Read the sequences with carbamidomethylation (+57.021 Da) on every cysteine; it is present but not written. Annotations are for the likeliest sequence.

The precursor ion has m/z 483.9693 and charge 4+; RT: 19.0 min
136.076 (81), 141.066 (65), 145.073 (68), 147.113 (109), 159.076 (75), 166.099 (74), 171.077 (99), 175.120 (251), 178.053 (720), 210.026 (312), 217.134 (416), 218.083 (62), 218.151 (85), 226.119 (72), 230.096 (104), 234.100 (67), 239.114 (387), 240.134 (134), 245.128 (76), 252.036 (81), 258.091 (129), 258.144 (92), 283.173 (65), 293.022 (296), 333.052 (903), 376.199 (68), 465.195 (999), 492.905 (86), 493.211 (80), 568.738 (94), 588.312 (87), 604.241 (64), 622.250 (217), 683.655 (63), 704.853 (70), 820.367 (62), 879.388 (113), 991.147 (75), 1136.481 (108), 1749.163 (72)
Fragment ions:
147.113 y1
493.211 y4
622.250 y5
879.388 y7
1136.481 y9
568.738 y9^2
239.114 b2
258.144 y2-H2O
604.241 y5-H2O
Putative peptide: HTGEKPFPCKEEGCEK [0.90]
PTMs: only the fixed ones; Elemental formula: C81H125N23O28S2; Theoretical neutral mass: 1931.8506 Da; Precursor error: -1.3 ppm; Matched intensity: 18%; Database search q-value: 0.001; Order not fixed by the main ion series: H1-T2, G3-F7, P8-C9, K10-E11, G13-E15

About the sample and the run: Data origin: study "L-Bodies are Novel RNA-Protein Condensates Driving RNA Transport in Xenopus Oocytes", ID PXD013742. The sample derives from Xenopus laevis. Experimental condition: material: oocyte lysate, cross-linked, size-exclusion void-volume fractions; time: stage II oocyte; treatment: control IgG immunoprecipitation. Protease used: trypsin. Instrument for these spectra: Q Exactive.